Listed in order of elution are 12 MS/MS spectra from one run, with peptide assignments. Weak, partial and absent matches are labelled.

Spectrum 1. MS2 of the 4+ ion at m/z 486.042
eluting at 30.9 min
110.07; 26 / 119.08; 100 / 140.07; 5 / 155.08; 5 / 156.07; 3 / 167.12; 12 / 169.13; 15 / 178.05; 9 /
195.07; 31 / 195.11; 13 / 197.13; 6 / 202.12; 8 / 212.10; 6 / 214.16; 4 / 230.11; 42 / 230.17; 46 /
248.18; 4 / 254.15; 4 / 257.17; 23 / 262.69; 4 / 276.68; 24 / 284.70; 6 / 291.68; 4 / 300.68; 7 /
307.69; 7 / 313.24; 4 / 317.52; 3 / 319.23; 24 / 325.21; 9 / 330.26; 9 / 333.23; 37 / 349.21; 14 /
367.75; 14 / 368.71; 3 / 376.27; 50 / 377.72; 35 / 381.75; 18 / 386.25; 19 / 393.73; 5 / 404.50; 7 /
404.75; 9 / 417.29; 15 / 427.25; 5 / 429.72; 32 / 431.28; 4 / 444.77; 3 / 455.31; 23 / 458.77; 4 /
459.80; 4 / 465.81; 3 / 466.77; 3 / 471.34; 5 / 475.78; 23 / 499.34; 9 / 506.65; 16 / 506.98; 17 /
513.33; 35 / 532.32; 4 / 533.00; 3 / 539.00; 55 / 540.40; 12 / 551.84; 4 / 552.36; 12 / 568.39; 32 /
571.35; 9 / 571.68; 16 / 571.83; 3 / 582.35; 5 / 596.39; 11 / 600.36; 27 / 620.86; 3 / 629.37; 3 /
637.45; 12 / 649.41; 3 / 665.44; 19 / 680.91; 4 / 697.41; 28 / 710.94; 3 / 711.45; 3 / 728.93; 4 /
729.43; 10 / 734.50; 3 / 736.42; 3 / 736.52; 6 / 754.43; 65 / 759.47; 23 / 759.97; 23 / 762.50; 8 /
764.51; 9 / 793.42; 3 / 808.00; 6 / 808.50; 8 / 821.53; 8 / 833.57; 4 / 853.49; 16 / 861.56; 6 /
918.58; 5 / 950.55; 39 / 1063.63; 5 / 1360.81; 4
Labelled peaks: none
Peptide: unassigned

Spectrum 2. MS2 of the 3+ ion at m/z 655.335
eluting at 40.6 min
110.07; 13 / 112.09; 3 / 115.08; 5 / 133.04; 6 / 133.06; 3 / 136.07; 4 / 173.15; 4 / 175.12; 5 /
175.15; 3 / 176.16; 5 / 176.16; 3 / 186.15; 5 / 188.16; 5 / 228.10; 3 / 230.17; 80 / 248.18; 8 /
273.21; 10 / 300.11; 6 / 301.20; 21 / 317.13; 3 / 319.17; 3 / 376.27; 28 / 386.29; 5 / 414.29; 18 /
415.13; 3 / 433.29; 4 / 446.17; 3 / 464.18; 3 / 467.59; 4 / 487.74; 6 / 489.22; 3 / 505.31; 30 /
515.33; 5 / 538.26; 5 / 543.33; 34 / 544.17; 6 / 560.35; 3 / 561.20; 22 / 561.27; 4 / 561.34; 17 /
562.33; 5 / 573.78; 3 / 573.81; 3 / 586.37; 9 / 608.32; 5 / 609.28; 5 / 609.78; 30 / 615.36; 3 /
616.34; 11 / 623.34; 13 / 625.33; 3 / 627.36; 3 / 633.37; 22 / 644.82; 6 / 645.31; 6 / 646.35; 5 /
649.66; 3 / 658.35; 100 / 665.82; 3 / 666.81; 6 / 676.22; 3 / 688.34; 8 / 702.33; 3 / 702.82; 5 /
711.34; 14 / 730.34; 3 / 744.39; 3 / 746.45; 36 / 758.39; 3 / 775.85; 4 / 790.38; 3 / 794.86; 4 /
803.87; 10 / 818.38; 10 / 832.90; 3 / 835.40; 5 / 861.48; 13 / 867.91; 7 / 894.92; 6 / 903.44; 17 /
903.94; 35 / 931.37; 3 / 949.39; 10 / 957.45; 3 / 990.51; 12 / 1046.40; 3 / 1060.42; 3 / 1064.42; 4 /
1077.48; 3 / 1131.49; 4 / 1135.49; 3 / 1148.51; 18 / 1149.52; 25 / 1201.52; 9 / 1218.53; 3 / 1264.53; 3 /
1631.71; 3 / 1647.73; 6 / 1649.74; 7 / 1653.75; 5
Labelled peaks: none
Peptide: no reliable match

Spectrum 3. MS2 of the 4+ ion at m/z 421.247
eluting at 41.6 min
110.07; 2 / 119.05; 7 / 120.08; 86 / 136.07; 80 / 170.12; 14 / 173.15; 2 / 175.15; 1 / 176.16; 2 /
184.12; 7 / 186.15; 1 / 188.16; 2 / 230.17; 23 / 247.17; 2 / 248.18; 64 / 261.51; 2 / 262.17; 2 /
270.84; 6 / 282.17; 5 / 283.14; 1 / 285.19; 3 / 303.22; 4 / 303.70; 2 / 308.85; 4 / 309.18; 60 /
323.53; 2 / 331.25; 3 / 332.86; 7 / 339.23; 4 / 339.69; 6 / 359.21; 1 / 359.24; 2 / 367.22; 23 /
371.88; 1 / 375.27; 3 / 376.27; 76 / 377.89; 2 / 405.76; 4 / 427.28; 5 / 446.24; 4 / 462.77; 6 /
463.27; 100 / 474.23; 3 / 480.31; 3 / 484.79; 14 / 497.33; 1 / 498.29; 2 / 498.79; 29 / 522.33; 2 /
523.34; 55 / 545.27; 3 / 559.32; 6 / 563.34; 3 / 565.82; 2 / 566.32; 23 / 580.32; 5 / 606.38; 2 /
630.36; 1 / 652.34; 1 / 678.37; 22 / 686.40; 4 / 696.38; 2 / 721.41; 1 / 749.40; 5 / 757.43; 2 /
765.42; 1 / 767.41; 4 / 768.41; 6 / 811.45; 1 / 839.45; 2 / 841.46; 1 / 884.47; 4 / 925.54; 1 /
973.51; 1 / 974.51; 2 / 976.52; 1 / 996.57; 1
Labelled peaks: none
Peptide: no confident match

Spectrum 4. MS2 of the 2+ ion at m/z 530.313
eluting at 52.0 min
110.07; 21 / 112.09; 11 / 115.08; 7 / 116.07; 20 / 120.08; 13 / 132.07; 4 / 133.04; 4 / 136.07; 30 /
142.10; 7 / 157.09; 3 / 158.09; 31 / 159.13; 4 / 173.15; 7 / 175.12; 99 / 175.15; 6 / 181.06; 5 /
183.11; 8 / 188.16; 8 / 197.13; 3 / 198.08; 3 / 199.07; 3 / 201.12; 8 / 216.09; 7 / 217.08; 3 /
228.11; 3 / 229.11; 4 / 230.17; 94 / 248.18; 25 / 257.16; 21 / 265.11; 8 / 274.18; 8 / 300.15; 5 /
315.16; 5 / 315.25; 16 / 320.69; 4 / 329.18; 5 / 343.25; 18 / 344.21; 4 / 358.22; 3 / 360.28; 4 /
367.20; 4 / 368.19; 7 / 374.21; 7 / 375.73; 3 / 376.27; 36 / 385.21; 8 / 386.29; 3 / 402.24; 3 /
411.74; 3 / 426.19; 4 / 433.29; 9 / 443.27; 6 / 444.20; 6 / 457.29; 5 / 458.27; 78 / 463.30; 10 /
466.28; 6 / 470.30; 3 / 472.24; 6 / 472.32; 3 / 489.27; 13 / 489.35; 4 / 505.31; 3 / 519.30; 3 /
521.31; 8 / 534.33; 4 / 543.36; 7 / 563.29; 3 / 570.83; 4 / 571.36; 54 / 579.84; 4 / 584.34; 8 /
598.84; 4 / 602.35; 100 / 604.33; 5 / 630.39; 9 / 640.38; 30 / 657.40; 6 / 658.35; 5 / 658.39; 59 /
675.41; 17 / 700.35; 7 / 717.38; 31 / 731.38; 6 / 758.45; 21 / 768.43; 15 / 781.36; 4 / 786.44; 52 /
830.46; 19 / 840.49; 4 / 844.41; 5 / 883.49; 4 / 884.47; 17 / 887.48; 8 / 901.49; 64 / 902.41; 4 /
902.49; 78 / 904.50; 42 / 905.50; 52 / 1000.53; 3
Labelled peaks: y1 +R (175.12), y2 +V (274.18), y3 +Q (402.24), y4 +S (489.27), y5 +L (602.35), y6 +D (717.38), b1 +[TMT6plex]-L (343.25), b2 +D (458.27), b3 +L (571.36), b4 +S (658.39), b5 +Q (786.44), y1-NH3 (158.09), y2-NH3 (257.16), y3-NH3 (385.21), y4-NH3 (472.24), y5-H2O (584.34), y6-NH3 (700.35), b4-H2O (640.38), b5-H2O (768.43), a1 (315.25), a3 (543.36), a4 (630.39), a5 (758.45), prec-H2O 2+ (521.31), internal-LS-H2O (183.11), internal-SQ-H2O (198.08), internal-LS (201.12), internal-SQ (216.09), internal-DL (229.11), internal-SQV (315.16), internal-LSQ (329.18), internal-DLSQ (444.20), imm R-NH3 (112.09), whole tag (230.17)
Peptide: [TMT6plex]-LDLSQVR - 60%

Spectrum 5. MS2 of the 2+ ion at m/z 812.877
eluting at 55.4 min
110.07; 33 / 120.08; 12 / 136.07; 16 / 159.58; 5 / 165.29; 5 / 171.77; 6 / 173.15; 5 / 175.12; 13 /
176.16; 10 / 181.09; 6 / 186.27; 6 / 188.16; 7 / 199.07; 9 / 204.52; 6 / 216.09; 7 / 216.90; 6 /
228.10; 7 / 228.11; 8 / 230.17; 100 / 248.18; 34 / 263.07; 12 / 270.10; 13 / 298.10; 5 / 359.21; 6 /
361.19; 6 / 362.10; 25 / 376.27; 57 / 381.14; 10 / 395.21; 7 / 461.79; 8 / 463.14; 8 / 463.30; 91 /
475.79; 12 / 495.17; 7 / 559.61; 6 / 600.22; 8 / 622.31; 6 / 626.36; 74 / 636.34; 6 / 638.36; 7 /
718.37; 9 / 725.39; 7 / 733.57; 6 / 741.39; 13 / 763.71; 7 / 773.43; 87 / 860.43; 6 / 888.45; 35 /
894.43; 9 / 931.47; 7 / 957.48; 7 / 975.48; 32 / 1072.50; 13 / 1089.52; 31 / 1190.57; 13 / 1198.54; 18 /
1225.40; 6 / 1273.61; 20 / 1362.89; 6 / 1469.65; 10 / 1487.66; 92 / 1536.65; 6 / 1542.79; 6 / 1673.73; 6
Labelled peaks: none
Peptide: unidentified

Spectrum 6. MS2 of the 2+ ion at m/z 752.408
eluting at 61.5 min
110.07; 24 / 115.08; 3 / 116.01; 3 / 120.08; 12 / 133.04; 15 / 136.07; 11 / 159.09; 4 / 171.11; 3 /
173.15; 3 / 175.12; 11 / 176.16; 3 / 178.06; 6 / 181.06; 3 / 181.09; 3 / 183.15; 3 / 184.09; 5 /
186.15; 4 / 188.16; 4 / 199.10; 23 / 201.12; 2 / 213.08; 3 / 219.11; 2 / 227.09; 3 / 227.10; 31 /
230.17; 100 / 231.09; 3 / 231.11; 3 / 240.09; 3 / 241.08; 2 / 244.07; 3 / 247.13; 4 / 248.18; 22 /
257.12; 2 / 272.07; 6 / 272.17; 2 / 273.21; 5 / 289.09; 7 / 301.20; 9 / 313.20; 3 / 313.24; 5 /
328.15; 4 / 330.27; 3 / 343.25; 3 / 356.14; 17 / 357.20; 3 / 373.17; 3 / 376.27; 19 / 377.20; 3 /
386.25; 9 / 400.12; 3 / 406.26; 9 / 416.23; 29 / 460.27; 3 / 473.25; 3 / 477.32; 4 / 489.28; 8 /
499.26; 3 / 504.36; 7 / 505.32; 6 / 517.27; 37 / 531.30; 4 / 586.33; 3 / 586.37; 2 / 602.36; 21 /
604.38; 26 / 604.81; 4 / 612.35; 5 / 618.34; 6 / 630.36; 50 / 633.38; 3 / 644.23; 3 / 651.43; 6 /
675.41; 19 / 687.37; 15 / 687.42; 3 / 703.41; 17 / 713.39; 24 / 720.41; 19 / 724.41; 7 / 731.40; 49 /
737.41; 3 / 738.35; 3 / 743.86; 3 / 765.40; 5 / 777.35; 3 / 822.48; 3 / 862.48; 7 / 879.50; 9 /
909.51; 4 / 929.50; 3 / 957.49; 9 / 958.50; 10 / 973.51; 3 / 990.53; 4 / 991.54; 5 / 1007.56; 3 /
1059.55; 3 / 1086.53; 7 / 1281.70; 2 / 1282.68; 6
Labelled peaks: y1 +K[TMT6plex] (376.27), y2 +T (477.32), y4 +PT (675.41), y5 +F (822.48), y6 +S (909.51), b1 +[TMT6plex]-M[Oxidation] (377.20), b2-CH4SO (460.27), b3-CH4SO (531.30), b4-CH4SO (618.34), b5-CH4SO (765.40), prec-CH4SO 2+ (720.41), imm F (120.08), whole tag (230.17)
Peptide: [TMT6plex]-M[Oxidation]FASFPTTK[TMT6plex] - 70%

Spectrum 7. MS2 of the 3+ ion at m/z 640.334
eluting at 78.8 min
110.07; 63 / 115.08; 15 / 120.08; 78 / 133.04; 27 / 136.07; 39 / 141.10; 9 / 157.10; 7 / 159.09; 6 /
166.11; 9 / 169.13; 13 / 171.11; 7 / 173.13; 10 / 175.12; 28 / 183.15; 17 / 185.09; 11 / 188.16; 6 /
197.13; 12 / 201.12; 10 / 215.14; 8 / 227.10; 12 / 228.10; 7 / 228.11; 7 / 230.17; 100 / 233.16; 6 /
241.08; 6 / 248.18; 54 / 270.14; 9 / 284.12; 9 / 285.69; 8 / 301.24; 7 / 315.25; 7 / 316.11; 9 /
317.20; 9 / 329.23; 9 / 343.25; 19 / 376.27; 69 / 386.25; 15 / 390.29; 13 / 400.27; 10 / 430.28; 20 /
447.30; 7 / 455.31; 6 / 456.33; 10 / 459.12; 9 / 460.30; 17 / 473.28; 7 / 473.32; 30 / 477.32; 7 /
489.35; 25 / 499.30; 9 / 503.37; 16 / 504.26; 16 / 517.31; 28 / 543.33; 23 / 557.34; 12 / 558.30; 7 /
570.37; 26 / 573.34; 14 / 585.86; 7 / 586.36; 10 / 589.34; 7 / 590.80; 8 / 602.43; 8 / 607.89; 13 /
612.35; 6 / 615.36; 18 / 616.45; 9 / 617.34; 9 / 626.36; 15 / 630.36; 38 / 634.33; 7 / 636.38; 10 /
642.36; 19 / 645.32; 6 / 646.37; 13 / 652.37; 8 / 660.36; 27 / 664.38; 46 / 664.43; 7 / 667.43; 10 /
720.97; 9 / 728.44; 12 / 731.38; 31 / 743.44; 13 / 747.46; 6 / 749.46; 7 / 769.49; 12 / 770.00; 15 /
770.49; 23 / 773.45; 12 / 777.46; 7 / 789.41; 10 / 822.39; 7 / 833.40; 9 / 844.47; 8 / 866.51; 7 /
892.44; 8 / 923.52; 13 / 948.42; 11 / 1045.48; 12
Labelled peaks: none
Peptide: no peptide assigned

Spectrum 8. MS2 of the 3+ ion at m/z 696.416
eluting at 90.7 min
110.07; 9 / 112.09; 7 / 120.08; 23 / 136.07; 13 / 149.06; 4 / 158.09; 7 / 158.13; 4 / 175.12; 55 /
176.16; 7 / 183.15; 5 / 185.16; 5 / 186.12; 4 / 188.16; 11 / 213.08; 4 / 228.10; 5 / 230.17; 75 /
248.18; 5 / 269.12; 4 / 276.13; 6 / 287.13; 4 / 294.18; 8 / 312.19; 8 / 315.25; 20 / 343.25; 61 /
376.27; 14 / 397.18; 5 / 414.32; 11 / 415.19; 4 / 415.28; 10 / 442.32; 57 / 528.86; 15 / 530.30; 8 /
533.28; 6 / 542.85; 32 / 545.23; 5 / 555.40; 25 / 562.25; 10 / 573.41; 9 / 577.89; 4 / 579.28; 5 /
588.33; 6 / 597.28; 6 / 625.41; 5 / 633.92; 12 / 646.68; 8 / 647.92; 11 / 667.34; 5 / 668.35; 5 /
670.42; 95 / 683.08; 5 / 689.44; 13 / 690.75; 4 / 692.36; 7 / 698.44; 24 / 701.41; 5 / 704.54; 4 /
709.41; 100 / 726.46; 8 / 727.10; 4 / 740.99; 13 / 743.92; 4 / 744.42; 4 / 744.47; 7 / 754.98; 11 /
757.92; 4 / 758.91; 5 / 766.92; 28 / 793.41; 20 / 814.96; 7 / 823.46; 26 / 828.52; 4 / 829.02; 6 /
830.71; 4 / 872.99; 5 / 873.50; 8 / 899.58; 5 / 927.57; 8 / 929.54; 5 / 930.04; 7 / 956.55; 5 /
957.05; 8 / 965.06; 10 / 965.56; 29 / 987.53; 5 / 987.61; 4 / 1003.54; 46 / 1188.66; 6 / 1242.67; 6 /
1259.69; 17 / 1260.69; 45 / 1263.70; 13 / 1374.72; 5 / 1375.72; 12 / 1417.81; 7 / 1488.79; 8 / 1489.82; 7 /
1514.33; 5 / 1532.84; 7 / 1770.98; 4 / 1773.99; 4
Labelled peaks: none
Peptide: unidentified

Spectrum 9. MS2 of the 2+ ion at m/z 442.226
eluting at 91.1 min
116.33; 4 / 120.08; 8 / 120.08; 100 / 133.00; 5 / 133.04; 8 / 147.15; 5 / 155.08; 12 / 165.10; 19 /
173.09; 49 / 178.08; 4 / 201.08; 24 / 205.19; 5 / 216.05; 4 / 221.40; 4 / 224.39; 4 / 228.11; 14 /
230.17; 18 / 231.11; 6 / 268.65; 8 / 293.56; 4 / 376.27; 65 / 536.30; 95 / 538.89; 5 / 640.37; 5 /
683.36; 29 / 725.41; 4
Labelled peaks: none
Peptide: none found

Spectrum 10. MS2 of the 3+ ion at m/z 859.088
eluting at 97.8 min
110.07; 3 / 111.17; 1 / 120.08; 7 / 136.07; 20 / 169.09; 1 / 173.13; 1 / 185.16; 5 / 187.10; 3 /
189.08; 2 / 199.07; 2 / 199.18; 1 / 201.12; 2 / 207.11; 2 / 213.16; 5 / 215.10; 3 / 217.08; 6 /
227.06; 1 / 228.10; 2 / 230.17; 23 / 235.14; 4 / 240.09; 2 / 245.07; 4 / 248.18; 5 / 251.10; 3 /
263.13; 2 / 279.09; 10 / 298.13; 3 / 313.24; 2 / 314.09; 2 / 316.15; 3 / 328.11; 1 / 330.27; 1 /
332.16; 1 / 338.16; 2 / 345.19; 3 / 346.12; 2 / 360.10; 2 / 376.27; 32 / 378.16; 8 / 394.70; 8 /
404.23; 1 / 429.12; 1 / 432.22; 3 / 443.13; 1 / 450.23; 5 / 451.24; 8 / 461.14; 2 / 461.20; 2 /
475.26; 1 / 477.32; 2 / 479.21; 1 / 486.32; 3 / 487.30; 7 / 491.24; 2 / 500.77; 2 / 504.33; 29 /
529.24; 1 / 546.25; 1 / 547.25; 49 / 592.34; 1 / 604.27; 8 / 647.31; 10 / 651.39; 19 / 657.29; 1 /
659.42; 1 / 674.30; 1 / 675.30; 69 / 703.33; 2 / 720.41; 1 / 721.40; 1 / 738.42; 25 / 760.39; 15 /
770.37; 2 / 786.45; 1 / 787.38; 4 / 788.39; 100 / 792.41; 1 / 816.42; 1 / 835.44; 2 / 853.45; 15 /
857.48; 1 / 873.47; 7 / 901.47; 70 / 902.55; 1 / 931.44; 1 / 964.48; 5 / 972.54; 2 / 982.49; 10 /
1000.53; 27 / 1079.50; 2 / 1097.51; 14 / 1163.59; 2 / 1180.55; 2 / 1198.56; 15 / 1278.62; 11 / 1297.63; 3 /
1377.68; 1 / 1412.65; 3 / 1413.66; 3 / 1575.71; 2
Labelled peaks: none
Peptide: not identified

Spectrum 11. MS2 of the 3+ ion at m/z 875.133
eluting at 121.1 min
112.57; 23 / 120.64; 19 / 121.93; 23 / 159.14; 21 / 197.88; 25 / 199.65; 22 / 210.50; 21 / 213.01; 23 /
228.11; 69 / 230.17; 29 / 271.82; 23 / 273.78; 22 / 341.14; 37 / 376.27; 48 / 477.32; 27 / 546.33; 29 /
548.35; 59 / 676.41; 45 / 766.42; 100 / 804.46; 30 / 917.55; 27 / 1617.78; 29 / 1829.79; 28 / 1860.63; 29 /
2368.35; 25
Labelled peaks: none
Peptide: none found

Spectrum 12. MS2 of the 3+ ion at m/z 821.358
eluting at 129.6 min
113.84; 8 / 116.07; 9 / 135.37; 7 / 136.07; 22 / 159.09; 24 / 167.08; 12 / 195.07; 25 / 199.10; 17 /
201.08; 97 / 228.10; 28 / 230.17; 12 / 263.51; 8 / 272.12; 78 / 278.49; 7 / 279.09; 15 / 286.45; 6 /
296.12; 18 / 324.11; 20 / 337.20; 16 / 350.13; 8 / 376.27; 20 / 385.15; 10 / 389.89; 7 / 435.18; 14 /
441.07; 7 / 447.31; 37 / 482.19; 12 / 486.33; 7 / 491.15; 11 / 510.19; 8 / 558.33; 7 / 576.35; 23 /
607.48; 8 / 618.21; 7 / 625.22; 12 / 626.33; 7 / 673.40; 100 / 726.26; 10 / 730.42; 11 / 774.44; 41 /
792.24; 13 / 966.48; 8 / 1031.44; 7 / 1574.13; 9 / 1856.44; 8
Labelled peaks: none
Peptide: unassigned

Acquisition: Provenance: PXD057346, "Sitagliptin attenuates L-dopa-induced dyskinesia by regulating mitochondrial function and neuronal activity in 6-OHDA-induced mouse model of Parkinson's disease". This one is from Mus musculus. Striatal proteins digested on S-Trap with trypsin/LysC, TMT 11-plex labelled, pooled, high-pH reversed-phase fractionated into 24 fractions; nanoLC on C18 with Orbitrap Exploris 240 plus FAIMS Pro (CV -45/-60), HCD MS/MS. Sample conditions: run type: fraction series; material: striatum; mixed conditions: vehicle + L-dopa and sitagliptin + L-dopa; fraction: fraction 01. The sample was digested using trypsin. Measured on Orbitrap Exploris 240 (HCD).